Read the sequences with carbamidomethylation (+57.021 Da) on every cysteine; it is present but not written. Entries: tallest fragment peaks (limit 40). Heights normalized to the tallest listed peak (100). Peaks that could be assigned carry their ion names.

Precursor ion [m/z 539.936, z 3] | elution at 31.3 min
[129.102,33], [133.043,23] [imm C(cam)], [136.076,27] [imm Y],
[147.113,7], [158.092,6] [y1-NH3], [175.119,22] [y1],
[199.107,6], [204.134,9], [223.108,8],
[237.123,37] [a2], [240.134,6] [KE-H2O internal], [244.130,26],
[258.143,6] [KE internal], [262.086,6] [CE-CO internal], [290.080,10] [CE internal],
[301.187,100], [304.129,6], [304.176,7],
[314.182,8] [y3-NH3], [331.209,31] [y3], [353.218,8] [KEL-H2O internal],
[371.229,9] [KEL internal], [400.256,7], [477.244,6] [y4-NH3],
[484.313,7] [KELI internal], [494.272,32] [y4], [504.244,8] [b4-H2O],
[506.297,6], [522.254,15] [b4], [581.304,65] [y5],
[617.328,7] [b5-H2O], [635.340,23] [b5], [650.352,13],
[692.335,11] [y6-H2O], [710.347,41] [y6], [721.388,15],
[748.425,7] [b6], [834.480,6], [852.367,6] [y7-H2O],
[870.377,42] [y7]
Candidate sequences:
  TYKELICESYGVR - 0.99
Modified residues: only the fixed ones; Formula: C71H112N18O23S; Calculated mass: 1616.7868 Da; Matched intensity: 65%; Bond coverage: 8 of 12; Observed mass: 1616.786 Da; Residues the ladder does not order: T1-E4, G11-V12

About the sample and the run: Sample details: run type: standard. The technique used to fragment the peptides was HCD. Origin: chemical peptide synthesis.